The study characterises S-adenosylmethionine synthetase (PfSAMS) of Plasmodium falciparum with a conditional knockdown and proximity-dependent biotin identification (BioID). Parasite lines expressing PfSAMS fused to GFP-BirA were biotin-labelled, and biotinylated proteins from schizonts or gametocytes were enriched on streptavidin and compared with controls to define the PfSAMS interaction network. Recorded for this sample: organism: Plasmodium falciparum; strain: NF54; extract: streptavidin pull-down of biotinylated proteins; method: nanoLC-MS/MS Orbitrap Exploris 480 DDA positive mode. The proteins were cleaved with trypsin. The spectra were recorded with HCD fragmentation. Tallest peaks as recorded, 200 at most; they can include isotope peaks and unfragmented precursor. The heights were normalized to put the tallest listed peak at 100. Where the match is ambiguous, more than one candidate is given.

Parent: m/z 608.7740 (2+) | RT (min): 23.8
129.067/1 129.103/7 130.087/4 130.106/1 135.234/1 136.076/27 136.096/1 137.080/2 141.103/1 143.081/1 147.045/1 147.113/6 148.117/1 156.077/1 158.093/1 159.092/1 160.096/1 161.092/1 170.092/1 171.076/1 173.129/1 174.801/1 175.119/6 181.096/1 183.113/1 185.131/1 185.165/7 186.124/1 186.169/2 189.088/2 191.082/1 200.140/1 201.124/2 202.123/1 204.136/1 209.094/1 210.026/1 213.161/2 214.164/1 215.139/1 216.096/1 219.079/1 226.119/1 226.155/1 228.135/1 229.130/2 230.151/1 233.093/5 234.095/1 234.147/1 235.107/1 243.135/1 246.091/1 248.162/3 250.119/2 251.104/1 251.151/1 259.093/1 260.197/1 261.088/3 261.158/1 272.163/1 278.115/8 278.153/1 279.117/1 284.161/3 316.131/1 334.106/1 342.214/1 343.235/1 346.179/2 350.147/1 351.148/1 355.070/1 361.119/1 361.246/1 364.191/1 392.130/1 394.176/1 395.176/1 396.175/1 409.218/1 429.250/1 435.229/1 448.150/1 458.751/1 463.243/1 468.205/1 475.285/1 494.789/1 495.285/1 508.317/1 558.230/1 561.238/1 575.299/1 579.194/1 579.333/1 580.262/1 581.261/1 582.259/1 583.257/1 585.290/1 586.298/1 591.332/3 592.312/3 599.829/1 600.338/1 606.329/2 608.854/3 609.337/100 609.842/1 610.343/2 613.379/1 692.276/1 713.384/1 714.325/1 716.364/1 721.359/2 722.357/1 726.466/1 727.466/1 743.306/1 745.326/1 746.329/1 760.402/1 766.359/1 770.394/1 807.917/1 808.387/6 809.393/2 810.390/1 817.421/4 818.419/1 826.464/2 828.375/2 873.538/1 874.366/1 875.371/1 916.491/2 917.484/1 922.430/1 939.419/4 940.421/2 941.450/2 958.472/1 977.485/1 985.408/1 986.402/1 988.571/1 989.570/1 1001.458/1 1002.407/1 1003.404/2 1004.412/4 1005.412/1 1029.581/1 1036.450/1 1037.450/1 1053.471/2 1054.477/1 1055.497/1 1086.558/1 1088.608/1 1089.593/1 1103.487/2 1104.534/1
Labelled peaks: 129.10 y1-H2O | 130.09 y1-NH3 | 130.11 y1-H2O iso1 | 136.08 imm(Y) | 137.08 imm(Y) iso1 | 147.11 y1 | 148.12 y1 iso1 | 230.15 y2-H2O | 248.16 y2 | 250.12 a2 | 261.09 b2-NH3 | 278.12 b2 | 279.12 b2 iso1 | 334.11 internal MSD | 343.24 y3-H2O | 361.12 internal DMN | 361.25 y3 | 392.13 b3-NH3 | 448.15 internal NMSD | 475.29 y4 | 606.33 y5 | 721.36 y6 | 722.36 y6 iso1 | 808.39 y7 | 809.39 y7 iso1 | 810.39 y7 iso2 | 939.42 y8 | 940.42 y8 iso1 | 1036.45 y9-NH3 | 1037.45 y9-NH3 iso1 | 1053.47 y9 | 1054.48 y9 iso1
Best match: YNMSDMNITK
Conf.: confident
Modifications: none
Theoretical neutral mass: 1215.5264 Da
Precursor error: +5.8 ppm
Share of listed intensity explained: 28%
Bond coverage: 9 of 9
Precursor neutral mass: 1215.533 Da
Stretches of unproven order: none